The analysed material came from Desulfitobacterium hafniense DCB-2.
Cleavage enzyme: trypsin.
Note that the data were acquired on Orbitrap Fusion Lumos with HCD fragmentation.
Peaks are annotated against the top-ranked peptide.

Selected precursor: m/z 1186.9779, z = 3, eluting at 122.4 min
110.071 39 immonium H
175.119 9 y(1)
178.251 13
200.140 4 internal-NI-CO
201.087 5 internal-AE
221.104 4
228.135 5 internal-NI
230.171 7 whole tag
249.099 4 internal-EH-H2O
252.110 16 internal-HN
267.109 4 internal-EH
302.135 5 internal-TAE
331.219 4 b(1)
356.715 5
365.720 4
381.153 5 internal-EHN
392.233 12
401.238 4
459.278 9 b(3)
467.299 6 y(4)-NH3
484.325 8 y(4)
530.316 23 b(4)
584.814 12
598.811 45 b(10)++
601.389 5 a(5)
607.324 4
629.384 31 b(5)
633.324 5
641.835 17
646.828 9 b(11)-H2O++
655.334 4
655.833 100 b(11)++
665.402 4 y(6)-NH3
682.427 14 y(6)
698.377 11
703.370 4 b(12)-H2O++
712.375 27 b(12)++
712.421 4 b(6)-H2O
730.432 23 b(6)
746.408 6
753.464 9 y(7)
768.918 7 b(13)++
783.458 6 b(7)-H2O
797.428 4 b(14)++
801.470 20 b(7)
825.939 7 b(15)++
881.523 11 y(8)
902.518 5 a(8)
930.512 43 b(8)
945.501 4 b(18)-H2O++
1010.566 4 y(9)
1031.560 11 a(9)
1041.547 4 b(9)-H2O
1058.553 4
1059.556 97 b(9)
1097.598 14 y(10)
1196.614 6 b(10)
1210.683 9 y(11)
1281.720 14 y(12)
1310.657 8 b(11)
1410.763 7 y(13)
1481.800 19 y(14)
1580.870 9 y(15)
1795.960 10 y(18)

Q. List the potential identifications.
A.
* (tmt)-TGAAVTAEEHNIIGGLGSAVAEALSEQAPTPLVR (confidence 99%)

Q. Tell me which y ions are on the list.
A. y1, y4, y6, y7, y8, y9, y10, y11, y12, y13, y14, y15 and y18.

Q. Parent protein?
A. Transketolase central region (Dhaf_4744, B8FYY7), residues 240 to 273.